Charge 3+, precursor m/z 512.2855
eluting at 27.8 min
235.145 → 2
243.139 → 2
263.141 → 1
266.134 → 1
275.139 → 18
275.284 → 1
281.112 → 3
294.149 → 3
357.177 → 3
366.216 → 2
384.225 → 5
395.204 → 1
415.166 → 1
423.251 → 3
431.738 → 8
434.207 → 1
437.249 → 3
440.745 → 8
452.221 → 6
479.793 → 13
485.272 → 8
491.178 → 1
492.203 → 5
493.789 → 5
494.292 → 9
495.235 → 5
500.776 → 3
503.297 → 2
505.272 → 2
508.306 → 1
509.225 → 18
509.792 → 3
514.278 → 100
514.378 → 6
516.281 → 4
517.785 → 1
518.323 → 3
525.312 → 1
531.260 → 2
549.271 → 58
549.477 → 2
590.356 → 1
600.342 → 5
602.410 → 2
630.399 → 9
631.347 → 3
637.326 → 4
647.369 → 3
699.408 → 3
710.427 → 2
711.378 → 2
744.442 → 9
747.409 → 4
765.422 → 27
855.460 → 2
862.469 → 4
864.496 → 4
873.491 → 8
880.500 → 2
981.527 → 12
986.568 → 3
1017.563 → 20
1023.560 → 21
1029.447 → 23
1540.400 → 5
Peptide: LENPKKYIPGTKM[+15.9949] (confidence 99%)
Monoisotopic mass: 1533.8225 Da; Bonds covered: 9 of 12; Observed mass: 1533.835 Da
Peak labels:
b2: 243.14
y5-18^2: 266.13
y5^2: 275.14
y2: 294.15
b3: 357.18
int. PGTK: 384.23
y3: 395.20
y4-18: 434.21
b7^2: 437.25
y4: 452.22
b8-17^2: 485.27
b8^2: 493.79
y5-18: 531.26
y5: 549.27
int. PKKYI: 630.40
b6: 710.43
y12^2: 711.38
b7-18: 855.46
b7: 873.49
b8: 986.57

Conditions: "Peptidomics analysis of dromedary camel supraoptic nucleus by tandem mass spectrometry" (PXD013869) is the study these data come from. The sample material stems from Camelus dromedarius. Digestion: none; peptides measured without protease treatment. MS/MS acquired on impact HD.